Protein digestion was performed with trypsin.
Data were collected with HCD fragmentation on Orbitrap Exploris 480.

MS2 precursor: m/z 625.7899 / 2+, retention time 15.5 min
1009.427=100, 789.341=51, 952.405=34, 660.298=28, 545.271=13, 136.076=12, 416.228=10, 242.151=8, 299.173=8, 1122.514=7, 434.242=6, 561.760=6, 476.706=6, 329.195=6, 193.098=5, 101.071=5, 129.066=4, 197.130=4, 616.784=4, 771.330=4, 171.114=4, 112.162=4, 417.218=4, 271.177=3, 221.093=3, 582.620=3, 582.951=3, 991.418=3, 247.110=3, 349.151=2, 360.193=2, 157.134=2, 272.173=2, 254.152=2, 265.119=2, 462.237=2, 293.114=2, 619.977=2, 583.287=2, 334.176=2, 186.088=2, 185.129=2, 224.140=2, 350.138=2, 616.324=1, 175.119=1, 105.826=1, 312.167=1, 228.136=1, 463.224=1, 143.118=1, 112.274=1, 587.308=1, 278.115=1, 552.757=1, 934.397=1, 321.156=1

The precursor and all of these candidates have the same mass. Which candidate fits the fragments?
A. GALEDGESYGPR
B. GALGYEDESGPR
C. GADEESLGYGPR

Choose B, GALGYEDESGPR.

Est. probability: 99%
Ions assigned: 1009.427 (y9), 789.341 (y7), 952.405 (y8), 660.298 (y6), 545.271 (y5), 136.076 (imm. Y), 416.228 (y4), 242.151 (b3), 299.173 (b4), 1122.514 (y10), 434.242 (a5), 561.760 (y10^2), 476.706 (y8^2), 329.195 (y3), 193.098 (internal GY-28), 101.071 (a2), 129.066 (b2), 616.784 (p-18^2), 771.330 (y7-18), 171.114 (internal LG), 271.177 (a4), 221.093 (internal GY), 991.418 (y9-18), 157.134 (internal AL-28), 272.173 (y2), 265.119 (internal YE-28), 462.237 (b5), 293.114 (internal YE), 334.176 (internal LGY), 185.129 (internal AL), 224.140 (b3-18), 350.138 (internal GYE), 175.119 (y1), 312.167 (y3-17), 463.224 (internal LGYE), 143.118 (internal LG-28), 552.757 (y10-18^2), 934.397 (y8-18)